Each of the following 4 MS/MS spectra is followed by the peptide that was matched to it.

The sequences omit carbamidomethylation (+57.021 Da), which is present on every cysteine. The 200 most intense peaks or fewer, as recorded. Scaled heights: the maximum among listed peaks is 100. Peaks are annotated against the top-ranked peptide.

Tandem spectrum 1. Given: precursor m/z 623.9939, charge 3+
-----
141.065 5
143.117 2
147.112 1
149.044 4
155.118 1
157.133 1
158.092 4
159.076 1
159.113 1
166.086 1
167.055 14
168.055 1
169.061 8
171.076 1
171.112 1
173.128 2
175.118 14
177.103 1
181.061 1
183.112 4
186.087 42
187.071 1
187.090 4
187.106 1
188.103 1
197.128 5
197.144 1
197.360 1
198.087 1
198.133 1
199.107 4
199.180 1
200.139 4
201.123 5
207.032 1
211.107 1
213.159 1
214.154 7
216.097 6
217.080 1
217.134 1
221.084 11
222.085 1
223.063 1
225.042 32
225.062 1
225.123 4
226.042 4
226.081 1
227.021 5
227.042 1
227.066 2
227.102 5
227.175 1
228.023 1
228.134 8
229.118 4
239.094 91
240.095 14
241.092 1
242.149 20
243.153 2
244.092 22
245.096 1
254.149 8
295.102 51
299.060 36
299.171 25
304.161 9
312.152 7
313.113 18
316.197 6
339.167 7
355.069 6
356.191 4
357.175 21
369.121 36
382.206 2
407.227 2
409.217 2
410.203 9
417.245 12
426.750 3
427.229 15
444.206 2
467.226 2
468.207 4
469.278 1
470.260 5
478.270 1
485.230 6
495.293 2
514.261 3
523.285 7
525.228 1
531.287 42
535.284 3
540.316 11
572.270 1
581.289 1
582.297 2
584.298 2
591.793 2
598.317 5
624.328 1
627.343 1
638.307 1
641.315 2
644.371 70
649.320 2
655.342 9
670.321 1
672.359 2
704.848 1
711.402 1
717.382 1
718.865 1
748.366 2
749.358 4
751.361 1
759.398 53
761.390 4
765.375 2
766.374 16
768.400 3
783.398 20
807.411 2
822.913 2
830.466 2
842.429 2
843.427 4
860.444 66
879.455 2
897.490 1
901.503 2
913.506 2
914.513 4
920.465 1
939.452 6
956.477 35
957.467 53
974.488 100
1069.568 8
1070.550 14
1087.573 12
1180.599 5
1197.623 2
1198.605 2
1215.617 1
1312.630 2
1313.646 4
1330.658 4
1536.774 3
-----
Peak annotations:
158.092: a(2)
169.061: b(2)-NH3
175.118: y(1)
186.087: b(2)
187.090: b(2) isotope
188.103: int(NT-CO)
198.087: int(NT-H2O)
200.139: int(NL-CO)
201.123: int(ID-CO)
214.154: int(LQ-CO)
216.097: int(NT)
217.080: int(TD)
228.134: int(NL)
229.118: int(ID)
242.149: int(LQ)
243.153: int(LQ) isotope
244.092: int(DQ)
245.096: int(DQ) isotope
299.171: b(3)
304.161: y(2)
356.191: int(NLQ)
357.175: int(QID)
409.217: b(4)-H2O
410.203: b(4)-NH3
417.245: y(3)
427.229: b(4)
444.206: int(INTD)
469.278: int(NLQI)
470.260: int(LQID)
514.261: y(4)-NH3
523.285: b(5)-NH3
531.287: y(4)
535.284: y(9)-H2O++
540.316: b(5)
627.343: y(5)-NH3
638.307: b(6)-NH3
644.371: y(5)
655.342: b(6)
759.398: y(6)
766.374: b(7)-NH3
783.398: b(7)
842.429: y(7)-H2O
860.444: y(7)
879.455: b(8)-NH3
956.477: y(8)-H2O
957.467: y(8)-NH3
974.488: y(8)
1069.568: y(9)-H2O
1070.550: y(9)-NH3
1087.573: y(9)
1197.623: y(10)-H2O
1198.605: y(10)-NH3
1330.658: y(11)
Rank 1: ANLQIDQINTDLNLER (confident)

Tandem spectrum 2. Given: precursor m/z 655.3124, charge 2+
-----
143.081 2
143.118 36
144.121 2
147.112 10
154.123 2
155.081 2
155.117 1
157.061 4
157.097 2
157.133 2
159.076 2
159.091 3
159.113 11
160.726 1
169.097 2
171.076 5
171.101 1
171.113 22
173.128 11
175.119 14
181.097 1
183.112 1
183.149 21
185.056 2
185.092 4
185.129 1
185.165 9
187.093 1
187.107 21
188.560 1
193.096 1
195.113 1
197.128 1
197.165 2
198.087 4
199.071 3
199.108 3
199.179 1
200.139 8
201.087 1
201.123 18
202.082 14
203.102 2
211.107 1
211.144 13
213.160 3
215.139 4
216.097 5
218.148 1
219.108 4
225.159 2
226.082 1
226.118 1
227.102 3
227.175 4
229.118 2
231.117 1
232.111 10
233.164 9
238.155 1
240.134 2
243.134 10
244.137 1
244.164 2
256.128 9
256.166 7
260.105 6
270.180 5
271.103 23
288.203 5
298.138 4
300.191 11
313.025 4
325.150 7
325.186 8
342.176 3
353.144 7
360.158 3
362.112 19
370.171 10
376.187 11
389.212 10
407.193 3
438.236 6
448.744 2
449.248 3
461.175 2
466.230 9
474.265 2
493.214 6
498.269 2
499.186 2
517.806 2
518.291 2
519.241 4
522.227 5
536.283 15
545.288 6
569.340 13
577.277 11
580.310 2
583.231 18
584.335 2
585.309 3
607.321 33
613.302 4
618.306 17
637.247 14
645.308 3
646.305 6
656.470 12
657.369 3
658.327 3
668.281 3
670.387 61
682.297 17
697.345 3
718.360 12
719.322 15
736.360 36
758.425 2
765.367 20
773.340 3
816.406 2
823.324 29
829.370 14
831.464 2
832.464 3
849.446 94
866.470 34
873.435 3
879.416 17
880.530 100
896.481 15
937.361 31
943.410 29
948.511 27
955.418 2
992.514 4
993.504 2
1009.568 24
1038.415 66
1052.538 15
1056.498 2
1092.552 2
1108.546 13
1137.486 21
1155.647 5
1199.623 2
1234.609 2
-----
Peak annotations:
147.112: y(1)
185.056: b(2)-NH3
200.139: y(2)-H2O
201.123: y(2)-NH3
202.082: b(2)
218.148: y(2)
362.112: b(3)
389.212: y(4)
461.175: b(4)
536.283: y(5)
607.321: y(6)
646.305: precursor-H2O++
736.360: y(7)
849.446: y(8)
948.511: y(9)
1108.546: y(10)
Rank 1: SNCVLEAFGNAK (confident)

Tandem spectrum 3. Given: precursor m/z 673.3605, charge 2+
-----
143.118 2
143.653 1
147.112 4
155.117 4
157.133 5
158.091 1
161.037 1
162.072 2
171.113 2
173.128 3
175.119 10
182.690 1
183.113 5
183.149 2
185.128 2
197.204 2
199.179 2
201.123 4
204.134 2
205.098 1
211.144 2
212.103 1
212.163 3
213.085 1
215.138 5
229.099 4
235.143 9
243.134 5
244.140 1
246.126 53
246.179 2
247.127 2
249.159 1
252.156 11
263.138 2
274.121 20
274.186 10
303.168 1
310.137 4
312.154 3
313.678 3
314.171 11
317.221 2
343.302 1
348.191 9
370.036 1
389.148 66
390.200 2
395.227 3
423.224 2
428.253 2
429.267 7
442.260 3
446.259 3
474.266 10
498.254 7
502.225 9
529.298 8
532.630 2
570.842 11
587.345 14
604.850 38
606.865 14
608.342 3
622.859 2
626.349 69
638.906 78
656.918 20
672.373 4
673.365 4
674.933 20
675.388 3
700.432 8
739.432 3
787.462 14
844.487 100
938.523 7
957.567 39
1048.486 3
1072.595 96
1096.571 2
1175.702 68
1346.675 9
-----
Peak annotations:
143.118: int(LG-CO)
157.133: int(IA-CO)
158.091: y(1)-NH3
171.113: int(LG)
173.128: int(SI-CO)
175.119: y(1)
183.113: int(SI-H2O)
185.128: int(IA)
201.123: int(SI)
246.126: a(2)
274.121: b(2)
274.186: y(2)
314.171: int(IAE)
389.148: b(3)
474.266: y(4)
587.345: y(5)
700.432: y(6)
787.462: y(7)
844.487: y(8)
957.567: y(9)
1072.595: y(10)
Rank 1: CLDLGSIIAEVR (confident)

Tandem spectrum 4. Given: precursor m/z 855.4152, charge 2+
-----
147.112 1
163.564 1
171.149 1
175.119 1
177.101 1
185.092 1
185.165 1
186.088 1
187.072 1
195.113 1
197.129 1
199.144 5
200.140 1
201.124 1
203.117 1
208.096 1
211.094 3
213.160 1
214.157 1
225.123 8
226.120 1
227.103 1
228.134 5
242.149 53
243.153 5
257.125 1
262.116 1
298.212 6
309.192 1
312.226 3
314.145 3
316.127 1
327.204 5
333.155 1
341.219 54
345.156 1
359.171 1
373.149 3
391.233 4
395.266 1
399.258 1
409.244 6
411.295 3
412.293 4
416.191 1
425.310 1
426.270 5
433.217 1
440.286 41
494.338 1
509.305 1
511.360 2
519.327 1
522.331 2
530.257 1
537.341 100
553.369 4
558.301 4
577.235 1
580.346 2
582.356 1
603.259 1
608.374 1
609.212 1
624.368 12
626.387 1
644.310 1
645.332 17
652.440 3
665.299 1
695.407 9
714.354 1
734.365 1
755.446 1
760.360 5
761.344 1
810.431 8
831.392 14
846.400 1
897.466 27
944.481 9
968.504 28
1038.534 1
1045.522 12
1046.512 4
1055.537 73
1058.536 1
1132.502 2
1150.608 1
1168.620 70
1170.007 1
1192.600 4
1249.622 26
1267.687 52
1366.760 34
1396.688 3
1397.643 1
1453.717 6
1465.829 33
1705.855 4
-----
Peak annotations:
175.119: y(1)
257.125: b(3)
314.145: b(4)
558.301: y(5)
645.332: y(6)
665.299: b(7)
760.360: y(7)
831.392: y(8)
944.481: y(9)
1045.522: y(10)
1192.600: y(11)
1249.622: y(12)
1396.688: y(13)
1453.717: y(14)
Rank 1: GAQGFGFTIADSPTGQR (probable)

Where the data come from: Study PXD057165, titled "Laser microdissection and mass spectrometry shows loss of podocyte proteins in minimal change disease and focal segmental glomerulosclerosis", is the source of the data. Sample species: Homo sapiens. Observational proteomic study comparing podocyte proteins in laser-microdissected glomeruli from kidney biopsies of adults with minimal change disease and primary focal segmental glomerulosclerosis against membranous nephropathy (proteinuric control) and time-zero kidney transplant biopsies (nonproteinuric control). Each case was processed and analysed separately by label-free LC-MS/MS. The peptides result from digestion with trypsin. Data were collected on Q Exactive.